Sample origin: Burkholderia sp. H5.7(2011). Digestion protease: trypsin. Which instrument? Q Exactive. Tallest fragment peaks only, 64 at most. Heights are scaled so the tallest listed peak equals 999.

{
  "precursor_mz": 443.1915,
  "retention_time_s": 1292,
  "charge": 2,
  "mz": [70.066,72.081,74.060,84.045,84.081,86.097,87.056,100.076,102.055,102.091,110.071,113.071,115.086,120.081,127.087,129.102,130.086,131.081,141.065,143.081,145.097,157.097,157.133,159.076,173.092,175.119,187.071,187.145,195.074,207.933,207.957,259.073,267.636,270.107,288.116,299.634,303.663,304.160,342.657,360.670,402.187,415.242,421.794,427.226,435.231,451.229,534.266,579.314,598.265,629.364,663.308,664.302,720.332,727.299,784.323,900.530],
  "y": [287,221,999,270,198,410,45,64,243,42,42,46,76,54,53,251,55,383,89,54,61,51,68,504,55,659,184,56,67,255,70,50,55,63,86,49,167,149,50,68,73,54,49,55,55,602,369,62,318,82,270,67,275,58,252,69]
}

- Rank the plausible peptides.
  TGEM[Oxidation]FER
Match confidence: 0.99

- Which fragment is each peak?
  m/z 175.119: y1
m/z 304.160: y2
m/z 451.229: y3
m/z 598.265: y4
m/z 299.634: y4^2
m/z 727.299: y5
m/z 784.323: y6
m/z 159.076: b2
m/z 288.116: b3
m/z 534.266: y4-CH4SO
m/z 267.636: y4-CH4SO^2
m/z 663.308: y5-CH4SO
m/z 720.332: y6-CH4SO
m/z 141.065: b2-H2O
m/z 270.107: b3-H2O
m/z 74.060: a1
m/z 131.081: a2
m/z 187.071: int GE
m/z 84.045: imm E-H2O
m/z 102.055: imm E
m/z 120.081: imm F

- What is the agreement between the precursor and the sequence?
  Calc. m/z 443.1922, error -1.5 ppm.